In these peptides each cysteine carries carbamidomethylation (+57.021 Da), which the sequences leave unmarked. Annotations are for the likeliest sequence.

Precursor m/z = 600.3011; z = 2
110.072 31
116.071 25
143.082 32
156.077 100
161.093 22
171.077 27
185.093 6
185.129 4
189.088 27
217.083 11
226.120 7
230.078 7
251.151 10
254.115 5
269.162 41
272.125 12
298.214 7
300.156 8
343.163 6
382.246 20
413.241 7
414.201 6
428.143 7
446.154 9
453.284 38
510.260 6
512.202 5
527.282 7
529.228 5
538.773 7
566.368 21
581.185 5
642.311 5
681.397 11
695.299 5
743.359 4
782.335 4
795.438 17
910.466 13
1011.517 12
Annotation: 156.077 -> y(1)+ +H, 269.162 -> y(2)+ +L, 382.246 -> y(3)+ +L, 453.284 -> y(4)+ +A, 566.368 -> y(5)+ +I, 681.397 -> y(6)+ +D, 795.438 -> y(7)+ +N, 910.466 -> y(8)+ +D, 1011.517 -> y(9)+ +T, 189.088 -> b(2)+ +ST, 251.151 -> y(2)-H2O+, 171.077 -> b(2)-H2O+, 272.125 -> b(3)-H2O+, 161.093 -> a(2)+, 185.129 -> internal-IA, 217.083 -> internal-TD, 230.078 -> internal-DN, 298.214 -> internal-IAL, 300.156 -> internal-DIA, 343.163 -> internal-NDI, 413.241 -> internal-DIAL, 414.201 -> internal-NDIA, 446.154 -> internal-TDND, 110.072 -> immonium H
Call: STTDNDIALLH
Certainty: near certain
Lower-ranked matches: none
Modifications: none
Molecular formula: C50H82N14O20
Monoisotopic mass: 1198.5830 Da
Matched intensity: 78%
Protein: Vitamin K-dependent protein C (PROC, P04070)
Residues: 294-304
Order not fixed by the main ion series: S1-T2

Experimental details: The biological source of the sample is Homo sapiens. For these spectra the fragmentation method was HCD.